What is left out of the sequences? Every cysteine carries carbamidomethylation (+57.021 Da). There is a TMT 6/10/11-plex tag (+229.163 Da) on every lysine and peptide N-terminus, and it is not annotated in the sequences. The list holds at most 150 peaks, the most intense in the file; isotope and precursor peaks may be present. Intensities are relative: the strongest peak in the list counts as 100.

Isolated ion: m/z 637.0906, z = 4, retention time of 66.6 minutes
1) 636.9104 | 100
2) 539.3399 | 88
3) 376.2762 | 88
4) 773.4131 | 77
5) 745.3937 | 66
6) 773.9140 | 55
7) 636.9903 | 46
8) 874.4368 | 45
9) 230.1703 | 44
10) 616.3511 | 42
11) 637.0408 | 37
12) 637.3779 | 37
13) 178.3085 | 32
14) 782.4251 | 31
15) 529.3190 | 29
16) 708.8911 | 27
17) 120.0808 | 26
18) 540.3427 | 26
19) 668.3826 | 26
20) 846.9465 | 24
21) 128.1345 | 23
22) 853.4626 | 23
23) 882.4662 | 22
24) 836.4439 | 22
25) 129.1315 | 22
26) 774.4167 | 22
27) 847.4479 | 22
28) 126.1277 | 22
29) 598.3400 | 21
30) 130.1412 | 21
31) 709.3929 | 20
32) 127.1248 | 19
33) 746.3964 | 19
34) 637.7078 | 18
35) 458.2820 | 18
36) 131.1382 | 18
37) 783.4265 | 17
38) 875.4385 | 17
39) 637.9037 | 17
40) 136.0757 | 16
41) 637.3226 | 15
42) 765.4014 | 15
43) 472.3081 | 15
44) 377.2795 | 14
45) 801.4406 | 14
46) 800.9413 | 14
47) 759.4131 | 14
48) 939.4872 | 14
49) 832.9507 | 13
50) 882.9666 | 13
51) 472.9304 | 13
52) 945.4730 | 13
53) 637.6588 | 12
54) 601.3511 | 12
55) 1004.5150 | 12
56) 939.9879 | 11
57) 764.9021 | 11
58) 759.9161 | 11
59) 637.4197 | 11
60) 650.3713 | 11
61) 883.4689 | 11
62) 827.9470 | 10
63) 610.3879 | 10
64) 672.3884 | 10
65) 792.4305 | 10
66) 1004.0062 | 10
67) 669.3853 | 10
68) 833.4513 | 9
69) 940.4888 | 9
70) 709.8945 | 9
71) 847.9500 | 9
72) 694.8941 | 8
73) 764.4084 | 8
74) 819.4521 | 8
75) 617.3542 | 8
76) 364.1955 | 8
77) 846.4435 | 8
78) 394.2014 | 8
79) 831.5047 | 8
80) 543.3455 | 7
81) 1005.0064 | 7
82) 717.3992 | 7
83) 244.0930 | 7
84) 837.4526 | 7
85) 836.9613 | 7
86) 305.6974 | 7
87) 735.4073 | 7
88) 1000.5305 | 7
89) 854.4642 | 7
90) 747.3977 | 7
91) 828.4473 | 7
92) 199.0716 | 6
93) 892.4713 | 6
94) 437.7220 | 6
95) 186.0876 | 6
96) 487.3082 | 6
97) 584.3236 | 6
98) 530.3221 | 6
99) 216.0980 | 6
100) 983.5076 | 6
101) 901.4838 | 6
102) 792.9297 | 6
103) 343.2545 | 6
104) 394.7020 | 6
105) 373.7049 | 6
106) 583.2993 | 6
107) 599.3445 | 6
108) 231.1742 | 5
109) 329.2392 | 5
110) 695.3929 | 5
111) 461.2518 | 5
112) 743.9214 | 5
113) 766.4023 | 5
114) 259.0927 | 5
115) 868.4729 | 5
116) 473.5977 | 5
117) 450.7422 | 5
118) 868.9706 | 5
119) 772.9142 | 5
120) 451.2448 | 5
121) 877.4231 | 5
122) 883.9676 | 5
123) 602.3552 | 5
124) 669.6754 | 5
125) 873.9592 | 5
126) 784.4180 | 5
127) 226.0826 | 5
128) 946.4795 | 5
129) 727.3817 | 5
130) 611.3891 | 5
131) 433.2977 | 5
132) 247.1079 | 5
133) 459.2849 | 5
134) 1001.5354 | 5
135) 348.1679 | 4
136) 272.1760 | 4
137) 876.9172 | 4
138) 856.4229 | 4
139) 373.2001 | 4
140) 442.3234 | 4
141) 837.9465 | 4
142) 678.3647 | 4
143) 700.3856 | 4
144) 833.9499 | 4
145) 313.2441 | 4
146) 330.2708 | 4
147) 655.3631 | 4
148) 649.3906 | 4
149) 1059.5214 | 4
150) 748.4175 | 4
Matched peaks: 539.34 (y2), 376.28 (y1), 773.41 (b10^2), 745.39 (b5), 773.91 (b10^2 13C), 874.44 (b6), 230.17 (tag ion), 616.35 (b4), 782.43 (y4), 529.32 (b3), 708.89 (b9^2), 120.08 (imm. F), 540.34 (y2 13C), 668.38 (y3), 846.95 (b11^2), 128.13 (reporter), 853.46 (y5), 882.47 (b12^2), 129.13 (reporter), 774.42 (b10^2 13C2), 847.45 (b11^2 13C), 126.13 (reporter), 598.34 (b4-H2O), 130.14 (reporter), 709.39 (b9^2 13C), 127.12 (reporter), 746.40 (b5 13C), 458.28 (b2), 131.14 (reporter), 783.43 (y4 13C), 875.44 (b6 13C), 136.08 (imm. Y), 765.40 (y4-NH3), 472.31 (internal NK), 377.28 (y1 13C), 801.44 (y9^2 13C), 800.94 (y9^2), 939.49 (b13^2), 882.97 (b12^2 13C), 945.47 (b7), 601.35 (internal NKE), 1004.52 (b14^2 13C), 939.99 (b13^2 13C), 764.90 (b10-NH3^2), 650.37 (y3-H2O), 883.47 (b12^2 13C2), 827.95 (y10-NH3^2), 672.39 (internal EANK), 792.43 (y9-NH3^2), 1004.01 (b14^2), 669.39 (y3 13C), 940.49 (b13^2 13C2), 709.89 (b9^2 13C2), 847.95 (b11^2 13C2), 764.41 (y4-H2O), 617.35 (b4 13C), 846.44 (a6), 543.35 (internal ANK), 717.40 (a5), 244.09 (internal NE), 735.41 (y8-NH3^2), 1000.53 (y6), 854.46 (y5 13C), 747.40 (b5 13C2), 828.45 (y10-NH3^2 13C), 892.47 (y11-NH3^2), 186.09 (internal AN), 487.31 (internal KE), 530.32 (b3 13C), 216.10 (internal NE-CO), 983.51 (y6-NH3), 792.93 (y9-NH3^2 13C), 343.25 (b1), 599.34 (b4-H2O 13C), 231.17 (tag ion 13C), 743.92 (y8^2), 766.40 (y4-NH3 13C), 259.09 (internal EE), 883.97 (b12^2 13C3), 602.36 (internal NKE 13C), 873.96 (b12-NH3^2), 226.08 (internal NE-H2O), 946.48 (b7 13C), 727.38 (b5-H2O), 459.28 (b2 13C), 1001.54 (y6 13C), 856.42 (b6-H2O), 1059.52 (b8), 748.42 (internal NKEF)
Call: IDASEEANKEFANEYK, probability 0.99
Mods: only the fixed ones
Chemical formula: C104[13C]12H180N23[15N]3O37
Error: +0.7 ppm
Bond coverage: 15 of 15
Order not fixed by the main ion series: none

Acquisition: Sample origin: Arabidopsis thaliana. Conditions of this sample: strain: Col-4; material: seedlings; genotype: wild type; medium: half-strength Murashige and Skoog, 1% sucrose, agar; fraction: 5. The protease used was trypsin. Spectra were recorded on Orbitrap Fusion Lumos using HCD fragmentation.